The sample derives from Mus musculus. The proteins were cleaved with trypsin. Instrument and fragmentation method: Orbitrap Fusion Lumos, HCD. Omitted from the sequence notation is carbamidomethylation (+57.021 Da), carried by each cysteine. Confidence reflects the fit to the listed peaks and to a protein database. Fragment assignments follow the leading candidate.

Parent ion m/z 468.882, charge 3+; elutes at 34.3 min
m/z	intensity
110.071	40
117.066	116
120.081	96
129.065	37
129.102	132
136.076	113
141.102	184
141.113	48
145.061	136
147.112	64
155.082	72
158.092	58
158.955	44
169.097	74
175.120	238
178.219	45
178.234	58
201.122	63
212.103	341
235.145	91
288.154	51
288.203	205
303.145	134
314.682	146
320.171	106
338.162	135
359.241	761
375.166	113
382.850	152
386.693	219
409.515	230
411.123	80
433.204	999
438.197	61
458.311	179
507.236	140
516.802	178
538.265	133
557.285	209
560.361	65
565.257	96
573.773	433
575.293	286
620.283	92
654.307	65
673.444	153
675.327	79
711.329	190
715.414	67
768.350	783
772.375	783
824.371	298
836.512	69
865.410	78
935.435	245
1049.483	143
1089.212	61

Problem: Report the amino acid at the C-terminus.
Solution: Arginine (R)

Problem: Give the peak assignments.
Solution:
110.071,H immonium
117.066,a2
120.081,F immonium
136.076,Y immonium
145.061,b2
158.092,y1-NH3
175.120,y1
338.162,y5(2+)
375.166,int(PNY)
382.850,y9(3+)
386.693,y6(2+)
538.265,y4
565.257,y9-NH3(2+)
573.773,y9(2+)
675.327,y5
772.375,y6
935.435,y7
1049.483,y8

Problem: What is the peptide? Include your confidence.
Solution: SGNPNYPHEFSR (confident)